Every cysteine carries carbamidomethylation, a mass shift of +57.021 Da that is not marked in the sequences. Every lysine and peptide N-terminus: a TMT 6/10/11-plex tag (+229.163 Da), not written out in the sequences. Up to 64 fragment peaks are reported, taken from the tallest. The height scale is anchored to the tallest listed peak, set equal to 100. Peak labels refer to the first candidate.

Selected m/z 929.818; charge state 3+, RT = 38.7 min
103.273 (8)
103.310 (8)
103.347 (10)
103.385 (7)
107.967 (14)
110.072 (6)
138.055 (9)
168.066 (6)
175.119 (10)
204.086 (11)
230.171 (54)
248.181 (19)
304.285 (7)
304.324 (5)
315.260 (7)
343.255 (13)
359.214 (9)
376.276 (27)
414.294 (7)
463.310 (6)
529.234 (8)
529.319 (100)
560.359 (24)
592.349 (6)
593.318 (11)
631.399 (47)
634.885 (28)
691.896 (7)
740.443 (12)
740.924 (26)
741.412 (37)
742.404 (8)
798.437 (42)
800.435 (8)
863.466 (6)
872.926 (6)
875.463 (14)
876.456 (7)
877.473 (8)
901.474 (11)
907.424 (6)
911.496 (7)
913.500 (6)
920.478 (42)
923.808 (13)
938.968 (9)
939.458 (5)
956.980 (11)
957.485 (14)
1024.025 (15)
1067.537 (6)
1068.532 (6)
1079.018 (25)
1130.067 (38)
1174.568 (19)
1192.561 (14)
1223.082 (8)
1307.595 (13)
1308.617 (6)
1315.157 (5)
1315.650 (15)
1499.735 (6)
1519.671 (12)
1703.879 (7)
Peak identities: {"tag ion": 230.171, "a1": 315.260, "b1": 343.255, "y1": 376.276, "b2": 414.294, "y2": 463.310, "b3": 529.319, "y3": 560.359, "y4": 631.399, "b8++": 634.885, "b10++": 740.924, "b5": 741.412, "b11++": 798.437, "y6": 875.463, "b7": 911.496, "precursor-H2O+++": 923.808, "y12++": 938.968, "b13++": 956.980, "b13++ M+1": 957.485, "y14++": 1024.025, "b15++": 1079.018, "y16++": 1130.067, "y8-H2O": 1174.568, "y8": 1192.561, "y18++": 1223.082, "y9": 1307.595, "y11": 1519.671}
Proposed sequence: IADPDAVKPDDW(+15.99)DEDAPSK
Confidence: 0.75
Competing matches: nothing close

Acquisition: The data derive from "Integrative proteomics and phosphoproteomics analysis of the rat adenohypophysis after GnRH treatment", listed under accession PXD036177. Biological source: Rattus norvegicus. Sample conditions: material: adenohypophysis; multiplexed conditions: negative control and GnRH (gonadorelin) treated. Proteolysis: trypsin. Fragment spectra were generated by HCD and measured on Q Exactive HF.